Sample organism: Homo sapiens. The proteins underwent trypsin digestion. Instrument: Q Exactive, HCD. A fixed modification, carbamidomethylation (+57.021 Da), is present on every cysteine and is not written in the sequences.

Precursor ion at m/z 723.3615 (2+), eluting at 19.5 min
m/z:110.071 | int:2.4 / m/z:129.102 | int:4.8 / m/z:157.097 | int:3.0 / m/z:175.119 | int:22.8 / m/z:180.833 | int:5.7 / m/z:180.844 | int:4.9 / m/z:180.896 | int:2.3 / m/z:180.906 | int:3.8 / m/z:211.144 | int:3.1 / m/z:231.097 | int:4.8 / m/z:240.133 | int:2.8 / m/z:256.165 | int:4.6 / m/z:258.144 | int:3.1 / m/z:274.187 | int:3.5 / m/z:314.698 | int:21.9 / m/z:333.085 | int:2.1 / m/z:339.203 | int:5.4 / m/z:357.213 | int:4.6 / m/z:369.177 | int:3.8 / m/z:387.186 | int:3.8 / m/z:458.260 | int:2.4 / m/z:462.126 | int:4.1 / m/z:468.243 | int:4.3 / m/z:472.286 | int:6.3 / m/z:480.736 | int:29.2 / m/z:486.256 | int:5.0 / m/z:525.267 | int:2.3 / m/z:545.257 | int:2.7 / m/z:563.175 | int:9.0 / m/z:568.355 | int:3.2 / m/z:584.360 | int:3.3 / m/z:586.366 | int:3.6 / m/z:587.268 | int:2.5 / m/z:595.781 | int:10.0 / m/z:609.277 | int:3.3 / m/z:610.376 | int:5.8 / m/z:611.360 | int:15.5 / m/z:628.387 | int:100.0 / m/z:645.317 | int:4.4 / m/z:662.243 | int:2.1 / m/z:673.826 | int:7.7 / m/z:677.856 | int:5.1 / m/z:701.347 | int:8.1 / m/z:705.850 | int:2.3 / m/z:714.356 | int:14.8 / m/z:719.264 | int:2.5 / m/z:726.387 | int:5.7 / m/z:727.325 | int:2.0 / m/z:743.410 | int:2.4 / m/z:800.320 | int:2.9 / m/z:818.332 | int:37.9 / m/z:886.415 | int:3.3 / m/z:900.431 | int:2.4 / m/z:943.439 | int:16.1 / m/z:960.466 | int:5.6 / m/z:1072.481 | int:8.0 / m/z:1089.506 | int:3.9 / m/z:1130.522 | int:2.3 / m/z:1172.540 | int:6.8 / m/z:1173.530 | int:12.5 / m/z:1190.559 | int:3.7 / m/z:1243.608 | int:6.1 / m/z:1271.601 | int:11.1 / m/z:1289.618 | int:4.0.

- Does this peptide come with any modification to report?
  No, there is none to report.

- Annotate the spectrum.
  175.119 (y1 +R), 274.187 (y2 +V), 628.387 (y5 +PTR), 743.410 (y6 +D), 960.466 (y8 +GC), 480.736 (y8^2+), 1089.506 (y9 +E), 545.257 (y9^2+), 1190.559 (y10 +T), 595.781 (y10^2+), 1289.618 (y11 +V), 645.317 (y11^2+), 673.826 (y12^2+ +G), 157.097 (b2 +VG), 256.165 (b3 +V), 357.213 (b4 +T), 486.256 (b5 +E), 818.332 (b8 +GCD), 1172.540 (b11 +PTR), 1271.601 (b12 +V), 610.376 (y5-H2O), 611.360 (y5-NH3), 726.387 (y6-NH3), 886.415 (y7-NH3), 943.439 (y8-NH3), 1072.481 (y9-NH3), 1173.530 (y10-NH3), 587.268 (y10-NH3^2+), 339.203 (b4-H2O), 468.243 (b5-H2O), 525.267 (b6-H2O), 800.320 (b8-H2O), 129.102 (a2), 458.260 (a5), 1243.608 (a12), 714.356 (prec-H2O^2+), 231.097 (internal-TE), 240.133 (internal-GVT-H2O), 258.144 (internal-GVT), 333.085 (internal-GCD), 387.186 (internal-GVTE), 462.126 (internal-EGCD)

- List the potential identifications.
  VGVTEGCDPTRVR
P(correct): 0.99
Alternative assignments: nothing close

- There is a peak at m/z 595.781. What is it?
  m/z 595.781 is assigned as y10^2+, that is, the last 10 residues (TEGCDPTRVR), charge 2+.

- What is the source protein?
  Filamin-C (FLNC, Q14315), residues 1342 to 1354.

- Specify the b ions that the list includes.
  b2, b3, b4, b5, b8, b11 and b12.

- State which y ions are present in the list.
  y1, y2, y5, y6, y8, y9, y10, y11 and y12.